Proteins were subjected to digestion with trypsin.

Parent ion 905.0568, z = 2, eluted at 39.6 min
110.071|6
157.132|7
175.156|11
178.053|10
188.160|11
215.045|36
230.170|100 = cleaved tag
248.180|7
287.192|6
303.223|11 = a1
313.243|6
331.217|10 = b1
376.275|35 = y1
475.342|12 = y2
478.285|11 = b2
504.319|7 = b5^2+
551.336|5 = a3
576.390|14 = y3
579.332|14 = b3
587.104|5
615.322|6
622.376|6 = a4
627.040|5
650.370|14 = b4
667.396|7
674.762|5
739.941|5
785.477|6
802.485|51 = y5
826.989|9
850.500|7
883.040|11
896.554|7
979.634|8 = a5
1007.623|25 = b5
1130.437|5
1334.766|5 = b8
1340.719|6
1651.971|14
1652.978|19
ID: (+229.16)-TFTAK(+229.16)PETVK(+229.16) - confident
Modified residues: a TMT 6/10/11-plex tag on the N-terminus, a TMT 6/10/11-plex tag on K5 and a TMT 6/10/11-plex tag on K10
Precursor error: -1.4 ppm
Cleavages seen: 8 of 9
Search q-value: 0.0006
Precursor neutral mass: 1808.099 Da
Order not shown by the fragments: P6-E7